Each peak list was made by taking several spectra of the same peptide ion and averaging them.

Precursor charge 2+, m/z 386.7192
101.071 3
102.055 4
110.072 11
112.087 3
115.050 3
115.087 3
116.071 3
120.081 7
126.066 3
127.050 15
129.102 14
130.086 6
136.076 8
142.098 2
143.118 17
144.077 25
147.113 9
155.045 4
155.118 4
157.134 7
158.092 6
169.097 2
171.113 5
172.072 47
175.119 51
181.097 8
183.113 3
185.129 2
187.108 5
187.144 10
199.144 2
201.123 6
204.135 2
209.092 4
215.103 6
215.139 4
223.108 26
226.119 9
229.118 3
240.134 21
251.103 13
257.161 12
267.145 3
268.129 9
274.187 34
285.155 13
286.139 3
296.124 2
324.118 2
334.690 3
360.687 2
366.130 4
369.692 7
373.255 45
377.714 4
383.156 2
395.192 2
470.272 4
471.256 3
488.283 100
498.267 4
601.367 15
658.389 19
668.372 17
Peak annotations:
- y1 +R, 175.119
- y2 +V, 274.187
- y3 +V, 373.255
- y4 +D, 488.283
- y5 +L, 601.367
- y6 +G, 658.389
- b2 +NG, 172.072
- b3 +L, 285.155
- y1-NH3, 158.092
- y4-H2O, 470.272
- y4-NH3, 471.256
- b2-NH3, 155.045
- b3-H2O, 267.145
- b3-NH3, 268.129
- b4-NH3, 383.156
- a2, 144.077
- a3, 257.161
- p-H2O++, 377.714
- int(GL-CO), 143.118
- int(GL), 171.113
- int(DV-CO), 187.108
- int(VV), 199.144
- int(LD-CO), 201.123
- int(DV), 215.103
- int(LD), 229.118
- int(GLD), 286.139
- Imm-R-NH3, 112.087
Sequences that fit: {"NGLDVVR": 0.99}
Monoisotopic mass: 771.4239 Da
Intensity explained: 64%
Backbone bonds with an ion: 6 of 6
Protein: L-lactate dehydrogenase (lldD, P33232)
Residues: 311-317
Order not shown by the fragments: none

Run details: The sample was sourced from Escherichia coli. Tandem mass spectra were obtained by HCD.